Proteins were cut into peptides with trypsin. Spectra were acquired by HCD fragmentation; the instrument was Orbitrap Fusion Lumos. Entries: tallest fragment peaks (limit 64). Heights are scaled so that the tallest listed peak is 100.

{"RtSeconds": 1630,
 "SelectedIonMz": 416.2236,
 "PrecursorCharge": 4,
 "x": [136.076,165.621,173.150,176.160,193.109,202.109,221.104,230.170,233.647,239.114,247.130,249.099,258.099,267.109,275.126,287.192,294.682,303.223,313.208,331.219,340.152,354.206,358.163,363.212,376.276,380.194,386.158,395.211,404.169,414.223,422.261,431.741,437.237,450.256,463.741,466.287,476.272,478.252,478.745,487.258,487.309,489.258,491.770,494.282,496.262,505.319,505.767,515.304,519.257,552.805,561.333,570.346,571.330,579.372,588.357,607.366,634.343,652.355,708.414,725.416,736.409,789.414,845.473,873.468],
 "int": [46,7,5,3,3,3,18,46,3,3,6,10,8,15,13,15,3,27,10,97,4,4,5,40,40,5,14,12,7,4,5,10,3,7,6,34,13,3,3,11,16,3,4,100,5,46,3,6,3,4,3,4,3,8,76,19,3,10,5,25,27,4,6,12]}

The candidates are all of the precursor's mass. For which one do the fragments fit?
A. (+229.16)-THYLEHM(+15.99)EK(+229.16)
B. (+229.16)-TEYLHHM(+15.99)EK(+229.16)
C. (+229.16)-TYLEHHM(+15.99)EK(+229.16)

(C)

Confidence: 99%
Explained peaks: imm. Y (136.076), intact tag (230.170), internal EH-CO (239.114), internal HH-CO (247.130), internal EH-H2O (249.099), internal EH (267.109), internal HH (275.126), a1 (303.223), b1 (331.219), y4-CH4SO 2+ (363.212), y1 (376.276), internal LEH (380.194), internal EHH-H2O (386.158), y4 2+ (395.211), internal EHH (404.169), y5-CH4SO 2+ (431.741), b5 2+ (437.237), y5 2+ (463.741), a2 (466.287), b2-H2O (476.272), y2-H2O (487.309), b2 (494.282), y2 (505.319), b6 2+ (505.767), y6-H2O 2+ (519.257), a3 (579.372), y3-CH4SO (588.357), b3 (607.366), y3-H2O (634.343), y3 (652.355), a4 (708.414), y4-CH4SO (725.416), b4 (736.409), y4 (789.414), a5 (845.473), b5 (873.468)